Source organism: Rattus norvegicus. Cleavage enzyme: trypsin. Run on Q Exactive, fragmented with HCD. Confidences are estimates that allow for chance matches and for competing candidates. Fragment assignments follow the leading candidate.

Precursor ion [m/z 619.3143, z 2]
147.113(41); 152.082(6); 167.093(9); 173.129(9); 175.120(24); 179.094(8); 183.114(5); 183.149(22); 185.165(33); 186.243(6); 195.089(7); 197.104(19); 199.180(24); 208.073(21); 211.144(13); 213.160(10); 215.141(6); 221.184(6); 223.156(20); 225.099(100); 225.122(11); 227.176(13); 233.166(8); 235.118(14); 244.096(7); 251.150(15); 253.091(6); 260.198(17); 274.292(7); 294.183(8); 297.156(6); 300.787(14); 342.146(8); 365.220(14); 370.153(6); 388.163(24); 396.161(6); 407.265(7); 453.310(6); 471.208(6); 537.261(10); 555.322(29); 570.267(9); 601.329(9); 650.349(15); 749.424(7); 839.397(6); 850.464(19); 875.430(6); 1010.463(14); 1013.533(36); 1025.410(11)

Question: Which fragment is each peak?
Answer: 147.113: y(1) +K; 294.183: y(2) +F; 365.220: y(3) +A; 537.261: y(5) +GD; 650.349: y(6) +L; 749.424: y(7) +V; 850.464: y(8) +T; 1013.533: y(9) +Y; 225.099: b(2) +SH; 388.163: b(3) +Y; 370.153: b(3)-H2O; 570.267: b(5)-H2O; 197.104: a(2); 185.165: int(VL-CO); 213.160: int(VL)

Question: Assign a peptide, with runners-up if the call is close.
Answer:
#1 SHYTVLGDAFK (prob. 0.99)

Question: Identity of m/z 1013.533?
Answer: m/z 1013.533 is identified as y(9), representing the last 9 residues (YTVLGDAFK), charge 1+.

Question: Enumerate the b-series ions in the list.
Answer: b2 and b3.

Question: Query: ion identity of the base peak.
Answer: For m/z 225.099, the assignment is b(2): the first 2 residues (SH), charge 1+.